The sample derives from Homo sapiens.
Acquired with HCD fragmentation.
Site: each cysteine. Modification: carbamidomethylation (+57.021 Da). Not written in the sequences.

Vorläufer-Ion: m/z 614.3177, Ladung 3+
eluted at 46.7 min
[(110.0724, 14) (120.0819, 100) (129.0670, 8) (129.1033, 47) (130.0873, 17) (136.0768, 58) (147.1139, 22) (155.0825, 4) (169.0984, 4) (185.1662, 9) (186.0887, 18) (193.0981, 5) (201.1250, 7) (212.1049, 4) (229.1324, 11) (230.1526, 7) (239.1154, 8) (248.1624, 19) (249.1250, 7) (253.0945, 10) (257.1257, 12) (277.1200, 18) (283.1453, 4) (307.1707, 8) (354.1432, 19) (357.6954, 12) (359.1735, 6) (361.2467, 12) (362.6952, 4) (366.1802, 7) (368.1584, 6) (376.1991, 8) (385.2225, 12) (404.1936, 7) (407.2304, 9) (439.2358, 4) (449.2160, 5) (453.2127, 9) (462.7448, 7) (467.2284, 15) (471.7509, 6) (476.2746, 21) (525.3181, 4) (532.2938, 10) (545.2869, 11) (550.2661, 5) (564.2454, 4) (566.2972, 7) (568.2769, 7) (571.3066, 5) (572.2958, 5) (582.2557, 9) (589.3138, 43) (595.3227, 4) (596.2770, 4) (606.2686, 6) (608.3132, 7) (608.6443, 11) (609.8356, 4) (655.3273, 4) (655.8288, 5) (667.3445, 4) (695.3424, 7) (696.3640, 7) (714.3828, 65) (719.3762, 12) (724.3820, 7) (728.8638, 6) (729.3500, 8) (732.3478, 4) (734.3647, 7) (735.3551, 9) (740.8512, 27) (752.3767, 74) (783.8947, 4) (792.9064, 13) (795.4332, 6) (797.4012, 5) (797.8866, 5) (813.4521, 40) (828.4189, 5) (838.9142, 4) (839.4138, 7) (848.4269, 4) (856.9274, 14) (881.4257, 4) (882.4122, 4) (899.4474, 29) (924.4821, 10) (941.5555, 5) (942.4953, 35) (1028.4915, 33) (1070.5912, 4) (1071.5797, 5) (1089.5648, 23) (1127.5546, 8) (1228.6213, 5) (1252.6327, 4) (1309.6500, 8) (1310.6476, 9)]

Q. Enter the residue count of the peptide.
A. Its length is 17 residues.

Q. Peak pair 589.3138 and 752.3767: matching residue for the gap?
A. The interval measures 163.0629 and matches tyrosine (Y), residue mass 163.0633.

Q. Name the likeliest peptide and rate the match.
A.
* KGAGAFGYFEVTHDITK, very high, 99%

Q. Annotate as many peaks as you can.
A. y1 (147.11), y2 (248.16), y3 (361.25), y4 (476.27), y5++ (307.17), y6 (714.38), y6++ (357.70), y7 (813.45), y7++ (407.23), y8 (942.50), y8++ (471.75), y9 (1089.56), y9++ (545.29), y10 (1252.63), y11 (1309.65), y11++ (655.33), y12++ (728.86), y15++ (828.42), y16++ (856.93), b5 (385.22), b6 (532.29), b7 (589.31), b8 (752.38), b9 (899.45), b10 (1028.49), b11 (1127.55), b14++ (740.85), b15++ (797.40), y1-H2O (129.10), y1-NH3 (130.09), y2-H2O (230.15), y5-H2O (595.32), y8-H2O (924.48), y8-H2O++ (462.74), y14-H2O++ (783.89), b2-NH3 (169.10), b7-H2O (571.31), b8-H2O (734.36), b8-NH3 (735.36), b9-NH3 (882.41), b16-H2O++ (838.91), a8 (724.38), precursor-H2O+++ (608.31), precursor-NH3+++ (608.64), internal GA (129.07), internal GAG (186.09), internal VT (201.13), internal TH (239.12), internal FE-CO (249.13), internal HD (253.09), internal GAGA (257.13), internal FE (277.12), internal THD (354.14), internal HDI (366.18), internal VTHD (453.21), internal EVTH (467.23), imm H (110.07), imm F (120.08), imm Y (136.08), y11++ isotope (655.83), b16-H2O++ isotope (839.41), y11 isotope (1310.65)

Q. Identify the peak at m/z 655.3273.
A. Ion: y11++. m/z: 655.3273. Corresponds to the last 11 residues (GYFEVTHDITK), charge 2+.

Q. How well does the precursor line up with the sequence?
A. Calculated m/z 614.3125 implies an error of +8.5 ppm.